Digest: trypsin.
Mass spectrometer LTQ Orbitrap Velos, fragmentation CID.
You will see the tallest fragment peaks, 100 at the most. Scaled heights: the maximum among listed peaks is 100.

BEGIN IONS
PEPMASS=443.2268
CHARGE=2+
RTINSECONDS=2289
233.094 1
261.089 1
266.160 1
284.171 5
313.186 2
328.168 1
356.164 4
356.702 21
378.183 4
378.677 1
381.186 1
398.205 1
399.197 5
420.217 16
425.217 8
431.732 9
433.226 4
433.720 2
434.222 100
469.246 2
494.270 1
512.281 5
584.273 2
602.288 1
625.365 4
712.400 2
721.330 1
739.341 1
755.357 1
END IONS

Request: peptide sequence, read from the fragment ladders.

The 2+ precursor at m/z 443.2268 corresponds to a neutral mass of 884.439 Da.

y-ion ladder, read starting at the C-terminus, from H2O plus a proton (19.018):
y2 284.171: +265.153 = a gap (could be H + K, in either order)
y3 399.197: +115.026 = D
y4 512.281: +113.084 = L/I
y5 625.365: +113.084 = L/I
Taking the last y ion from MH+ leaves 260.08 = a gap (could be E + M, in either order)

b series, read from the N-terminus, starting from a proton (1.007):
b2 261.089: +260.082 = a gap (could be E + M, in either order)
b ion 602.288: +341.199 = residues not identified by this step
b ion 739.341: +137.053 = H
End of the b ladder to MH+ - H2O: 128.09 = K

These steps get as far as (260.082 Da)LLDHK, leaving the gaps open. L stands for leucine or isoleucine, which have the same mass.

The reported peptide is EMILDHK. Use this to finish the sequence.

260.082 Da is EM, whose residues add up to 260.083.
Peptide mass: 884.443 Da (calculated).

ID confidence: high, 99%
Fragment assignments: y2+ (284.17), y3+ (399.20), y4+ (512.28), y5+ (625.37), y5++ (313.19), b2+ (261.09), b5+ (602.29), b6+ (739.34), y2-H2O+ (266.16), y3-H2O+ (381.19), y4-H2O+ (494.27), b3-H2O+ (356.16), b4-H2O+ (469.25), b5-H2O+ (584.27), b6-H2O+ (721.33), a2+ (233.09), precursor-H2O++ (434.22)